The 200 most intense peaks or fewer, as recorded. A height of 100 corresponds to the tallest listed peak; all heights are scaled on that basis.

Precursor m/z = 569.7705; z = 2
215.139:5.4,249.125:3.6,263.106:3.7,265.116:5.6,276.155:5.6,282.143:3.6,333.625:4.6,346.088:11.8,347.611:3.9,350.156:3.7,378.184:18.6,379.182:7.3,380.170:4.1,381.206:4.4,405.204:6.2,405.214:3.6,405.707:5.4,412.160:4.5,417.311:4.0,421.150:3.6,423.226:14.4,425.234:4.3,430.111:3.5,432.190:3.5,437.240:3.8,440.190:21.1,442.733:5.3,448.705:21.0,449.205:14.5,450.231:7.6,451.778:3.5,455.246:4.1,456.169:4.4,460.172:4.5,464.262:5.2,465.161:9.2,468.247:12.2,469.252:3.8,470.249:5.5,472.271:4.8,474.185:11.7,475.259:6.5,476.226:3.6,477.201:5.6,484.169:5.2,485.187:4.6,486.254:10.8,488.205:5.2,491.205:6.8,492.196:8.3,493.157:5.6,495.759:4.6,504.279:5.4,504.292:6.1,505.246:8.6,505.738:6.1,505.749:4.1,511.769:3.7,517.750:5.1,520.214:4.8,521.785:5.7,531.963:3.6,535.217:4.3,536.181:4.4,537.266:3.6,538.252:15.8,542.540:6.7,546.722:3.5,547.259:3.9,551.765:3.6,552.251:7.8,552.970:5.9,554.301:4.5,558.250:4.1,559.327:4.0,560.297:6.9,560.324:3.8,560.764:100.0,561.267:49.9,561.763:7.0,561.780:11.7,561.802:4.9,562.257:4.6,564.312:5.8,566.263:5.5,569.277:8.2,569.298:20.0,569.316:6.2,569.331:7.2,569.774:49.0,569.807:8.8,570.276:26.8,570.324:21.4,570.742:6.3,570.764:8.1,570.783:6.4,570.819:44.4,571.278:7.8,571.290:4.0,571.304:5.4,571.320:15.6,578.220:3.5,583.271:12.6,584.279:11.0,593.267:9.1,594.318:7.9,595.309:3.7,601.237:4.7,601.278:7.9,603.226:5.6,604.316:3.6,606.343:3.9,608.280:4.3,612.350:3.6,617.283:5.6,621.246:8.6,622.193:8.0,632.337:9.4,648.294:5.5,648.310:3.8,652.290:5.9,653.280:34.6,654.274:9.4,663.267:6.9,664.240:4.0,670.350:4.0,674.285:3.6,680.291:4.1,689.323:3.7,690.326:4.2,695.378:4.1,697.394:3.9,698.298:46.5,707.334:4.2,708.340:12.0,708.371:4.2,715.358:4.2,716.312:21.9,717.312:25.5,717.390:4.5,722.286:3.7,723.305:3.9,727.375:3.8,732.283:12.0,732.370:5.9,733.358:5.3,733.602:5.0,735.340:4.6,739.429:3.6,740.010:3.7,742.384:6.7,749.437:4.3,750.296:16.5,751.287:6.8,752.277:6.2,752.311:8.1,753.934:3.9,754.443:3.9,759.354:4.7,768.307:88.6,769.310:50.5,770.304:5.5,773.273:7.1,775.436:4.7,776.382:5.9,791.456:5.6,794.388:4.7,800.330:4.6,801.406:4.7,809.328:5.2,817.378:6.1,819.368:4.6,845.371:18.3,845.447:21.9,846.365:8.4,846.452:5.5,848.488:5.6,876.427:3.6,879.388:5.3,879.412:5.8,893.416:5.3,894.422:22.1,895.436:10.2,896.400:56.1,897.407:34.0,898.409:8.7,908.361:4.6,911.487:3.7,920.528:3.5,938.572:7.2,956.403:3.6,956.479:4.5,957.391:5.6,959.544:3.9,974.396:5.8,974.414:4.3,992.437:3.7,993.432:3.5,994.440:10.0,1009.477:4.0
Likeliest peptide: ELKDDDFEK
How sure: 0.99
Mods: none; Formula: C49H75N11O20; Calculated mass: 1137.5190 Da; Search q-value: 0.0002; Source protein: Dual specificity mitogen-activated protein kinase kinase 1 (MAP2K1, Q02750); Location: 62-70; Peptide ends: one end was not made by the enzyme; Residues the ladder does not order: E8-K9
Interpreted peaks: 215.139 a2, 263.106 internal DF, 276.155 y2, 346.088 internal DDD, 405.214 y3-18, 423.226 y3, 432.190 b7(2+), 440.190 y7-17(2+), 448.705 y7(2+), 449.205 y7(2+) isotope, 468.247 b4-18, 469.252 b4-18 isotope, 474.185 internal KDDD, 486.254 b4, 488.205 b8-17(2+), 493.157 internal DDDF, 505.246 y8(2+), 505.749 y8(2+) isotope, 538.252 y4, 560.764 parent-18(2+), 561.267 parent-18(2+) isotope, 583.271 b5-18, 601.278 b5, 653.280 y5, 698.298 b6-18, 716.312 b6, 750.296 y6-18, 751.287 y6-17, 768.307 y6, 769.310 y6 isotope, 845.371 b7-18, 896.400 y7, 897.407 y7 isotope, 898.409 y7 2nd isotope, 974.414 b8-18, 1009.477 y8

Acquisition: The sample is from Homo sapiens. Conditions of this sample: material: cerebral cortex; clinical group: chronic traumatic encephalopathy; extract: sarkosyl-insoluble fraction. Proteins were cut into peptides with trypsin. Instrument | timsTOF Pro.